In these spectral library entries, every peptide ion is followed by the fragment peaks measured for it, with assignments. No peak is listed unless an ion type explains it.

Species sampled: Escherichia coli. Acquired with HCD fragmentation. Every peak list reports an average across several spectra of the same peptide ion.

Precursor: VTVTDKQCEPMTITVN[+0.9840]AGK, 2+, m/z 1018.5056
101.071 58 Imm-Q
129.102 999 y1-H2O
130.086 170 y1-NH3
147.113 245 y1
159.076 49 int(N[+0.9840]A-CO)
173.128 349 a2
183.113 265 b2-H2O
186.124 180 y2-H2O
187.071 54 int(N[+0.9840]A)
201.123 511 b2
204.134 496 y2
229.101 51 int(PM)
244.129 145 int(DK)
275.171 639 y3
282.181 316 b3-H2O
312.137 213 int(PMT-H2O)
327.166 85 int(TDK-H2O)
330.147 150 int(PMT)
345.177 101 int(TDK)
372.187 105 y4-H2O
373.171 83 y4-NH3
383.229 51 b4-H2O
390.198 776 y4
401.239 61 b4
417.198 35 int(TVTD)
473.235 53 int(TDKQ)
489.266 177 y5
516.266 50 b5
590.314 338 y6
703.397 69 y7
754.408 75 b7-H2O
772.418 106 b7
804.444 58 y8
1004.469 164 b9
1032.538 177 y10
1264.590 68 y12
Estimated probability: 0.99

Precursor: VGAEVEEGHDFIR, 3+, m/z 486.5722
101.072 405 int(GA-CO)
102.055 512 Imm-E
110.072 481 Imm-H
120.081 315 Imm-F
129.066 709 int(GA)
129.102 606 a2
157.097 749 b2
158.092 101 y1-NH3
173.092 278 int(AE-CO)
175.119 774 y1
187.072 81 int(EG)
201.087 414 int(AE)
228.135 184 b3
258.109 744 int(GAE)
288.203 165 y2
300.156 81 int(AEV)
329.183 140 a4
344.182 163 y5++
357.177 136 b4
372.693 162 y6++
428.209 176 y7-H2O++
435.272 504 y3
437.214 149 y7++
492.731 390 y8-H2O++
501.736 189 y8++
550.299 411 y4
551.270 338 y9++
606.786 220 y10-H2O++
615.792 119 y10++
651.310 95 y11++
679.821 223 y12++
687.358 250 y5
744.379 837 y6
855.411 132 y7-H2O
873.422 740 y7
984.453 190 y8-H2O
1002.464 999 y8
1101.533 331 y9
Estimated probability: 0.99

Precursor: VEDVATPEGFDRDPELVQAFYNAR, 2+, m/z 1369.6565
175.119 147 y1
246.157 20 y2
344.146 66 b3
514.253 23 b5
597.288 22 b6-H2O
741.373 24 y6
789.906 517 y13++
852.401 28 y7-NH3
869.420 28 y7
949.462 351 y16++
968.503 26 y8
1053.986 23 y18-NH3++
1062.510 62 y18++
1063.013 95 y18++ iso1
1063.531 18 y18++ iso2
1081.569 76 y9
1148.545 18 y20++
1160.513 18 b11
1189.562 18 y21-NH3++
1198.092 743 y21++
1247.085 23 b22++
1255.613 217 y22++
1307.676 999 y11
1316.609 24 b12
1360.672 179 precursor-H2O++
1361.144 357 precursor-NH3++
1404.694 23 y12-H2O
1405.667 22 y12-NH3
1422.690 26 y12
1431.642 638 b13
1578.791 51 y13
1657.708 21 b15
2106.962 27 y18-NH3
2107.983 49 y18-NH3 iso1
Estimated probability: 0.99

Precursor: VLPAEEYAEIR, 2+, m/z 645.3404
102.055 73 Imm-E
136.076 444 Imm-Y
141.102 543 int(PA-CO)
158.093 61 y1-NH3
169.098 582 int(PA)
175.119 333 y1
185.165 575 a2
201.087 71 int(AE)
213.160 176 b2
288.203 363 y2
293.113 46 int(EY)
298.140 249 int(PAE)
417.246 80 y3
427.183 154 int(PAEE)
488.284 185 y4
530.260 55 y9-H2O++
539.265 738 y9++
590.246 45 int(PAEEY)
651.347 409 y5
780.390 426 y6
891.422 81 y7-H2O
909.433 909 y7
980.470 877 y8
1077.522 999 y9
Estimated probability: 0.99

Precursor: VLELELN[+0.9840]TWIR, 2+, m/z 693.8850
102.055 81 Imm-E
175.119 147 y1
185.165 917 a2
213.160 774 b2
288.203 49 y2
314.208 24 a3
342.202 662 b3
354.166 29 int(ELE-H2O)
356.218 59 int(LEL)
372.176 49 int(ELE)
427.291 42 a4
455.286 112 b4
471.244 47 int(LELN[+0.9840])
803.437 999 y6
914.471 69 y7-H2O
932.482 473 y7
1045.566 257 y8
1156.600 52 y9-H2O
1157.586 24 y9-NH3
1174.610 311 y9
Estimated probability: 0.99

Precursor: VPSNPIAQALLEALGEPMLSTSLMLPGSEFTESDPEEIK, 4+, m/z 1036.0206
356.146 53 int(PEE)
371.151 52 int(PGSE)
410.243 101 int(PIAQ)
429.217 63 int(PMLS)
608.341 73 b6
615.336 495 y5
679.378 52 b7
782.855 281 y14++
807.437 107 b8
817.395 136 y7
839.396 46 y15++
878.474 317 b9
946.433 91 y8
991.559 524 b10
1047.488 222 y9
1104.646 108 b11
1194.553 148 y10
1233.688 89 b12
1304.726 128 b13
1323.596 47 y11
1410.628 48 y12
1417.809 53 b14
1467.654 75 y13
1546.695 65 y14-H2O
1564.706 999 y14
1603.873 117 b16
1677.787 127 y15
Estimated probability: 0.99